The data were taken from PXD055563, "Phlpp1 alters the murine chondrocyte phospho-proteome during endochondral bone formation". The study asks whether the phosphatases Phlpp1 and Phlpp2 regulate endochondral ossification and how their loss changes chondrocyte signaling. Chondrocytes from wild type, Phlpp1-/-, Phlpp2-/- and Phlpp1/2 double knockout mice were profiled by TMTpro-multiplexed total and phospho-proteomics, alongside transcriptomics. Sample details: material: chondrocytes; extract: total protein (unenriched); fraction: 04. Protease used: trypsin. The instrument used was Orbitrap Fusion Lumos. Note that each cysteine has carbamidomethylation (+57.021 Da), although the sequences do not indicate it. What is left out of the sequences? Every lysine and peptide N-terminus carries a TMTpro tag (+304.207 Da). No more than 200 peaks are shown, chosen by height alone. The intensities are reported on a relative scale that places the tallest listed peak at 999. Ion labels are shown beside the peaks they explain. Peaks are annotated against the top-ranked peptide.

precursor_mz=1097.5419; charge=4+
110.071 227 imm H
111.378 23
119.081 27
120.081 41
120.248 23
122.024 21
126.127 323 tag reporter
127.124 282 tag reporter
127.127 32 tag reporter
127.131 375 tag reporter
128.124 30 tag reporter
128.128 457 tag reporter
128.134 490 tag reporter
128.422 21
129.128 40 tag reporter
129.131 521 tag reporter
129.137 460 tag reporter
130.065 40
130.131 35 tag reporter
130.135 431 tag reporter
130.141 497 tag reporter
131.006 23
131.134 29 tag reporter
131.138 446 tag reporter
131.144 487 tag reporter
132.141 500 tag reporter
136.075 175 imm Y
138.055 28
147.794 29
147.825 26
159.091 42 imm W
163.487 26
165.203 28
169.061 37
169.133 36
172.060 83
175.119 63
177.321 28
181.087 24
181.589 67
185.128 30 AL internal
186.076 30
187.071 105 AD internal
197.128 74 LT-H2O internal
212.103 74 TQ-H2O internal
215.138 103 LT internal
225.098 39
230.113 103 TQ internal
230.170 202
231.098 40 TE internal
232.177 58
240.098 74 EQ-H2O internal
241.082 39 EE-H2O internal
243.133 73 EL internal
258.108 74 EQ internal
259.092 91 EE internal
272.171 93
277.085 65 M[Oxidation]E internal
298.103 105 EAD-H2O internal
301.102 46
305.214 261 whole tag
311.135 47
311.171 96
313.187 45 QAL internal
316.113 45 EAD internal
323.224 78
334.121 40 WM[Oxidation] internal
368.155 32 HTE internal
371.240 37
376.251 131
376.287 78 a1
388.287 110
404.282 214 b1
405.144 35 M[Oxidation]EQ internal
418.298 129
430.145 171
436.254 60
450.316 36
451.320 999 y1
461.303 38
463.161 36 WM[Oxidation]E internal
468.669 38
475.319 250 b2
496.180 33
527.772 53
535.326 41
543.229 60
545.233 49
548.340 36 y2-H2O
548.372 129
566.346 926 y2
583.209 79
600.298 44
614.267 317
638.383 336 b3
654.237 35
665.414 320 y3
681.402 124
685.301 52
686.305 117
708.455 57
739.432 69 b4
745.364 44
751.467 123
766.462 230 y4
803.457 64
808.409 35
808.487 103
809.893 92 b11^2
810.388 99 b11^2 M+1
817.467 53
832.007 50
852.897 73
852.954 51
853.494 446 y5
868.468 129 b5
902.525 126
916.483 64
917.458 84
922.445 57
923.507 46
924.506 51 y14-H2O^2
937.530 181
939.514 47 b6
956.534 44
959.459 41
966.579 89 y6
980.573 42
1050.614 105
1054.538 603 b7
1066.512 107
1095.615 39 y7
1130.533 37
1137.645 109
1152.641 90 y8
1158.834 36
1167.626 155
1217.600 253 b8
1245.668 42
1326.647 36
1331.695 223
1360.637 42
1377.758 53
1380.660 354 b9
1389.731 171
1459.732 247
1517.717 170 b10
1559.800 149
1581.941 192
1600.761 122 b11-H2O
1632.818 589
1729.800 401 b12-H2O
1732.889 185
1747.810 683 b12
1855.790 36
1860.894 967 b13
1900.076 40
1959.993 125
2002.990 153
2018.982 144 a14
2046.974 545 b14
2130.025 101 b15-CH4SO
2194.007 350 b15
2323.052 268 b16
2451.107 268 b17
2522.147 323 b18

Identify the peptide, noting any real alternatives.
VAYTEADYYHTELWM[Oxidation]EQALTQLEEGELSTVDK
Estimated probability: 0.99

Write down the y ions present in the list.
y1, y2, y3, y4, y5, y6, y7 and y8.

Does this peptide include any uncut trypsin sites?
Zero.

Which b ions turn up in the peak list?
b1, b2, b3, b4, b5, b6, b7, b8, b9, b10, b11, b12, b13, b14, b15, b16, b17 and b18.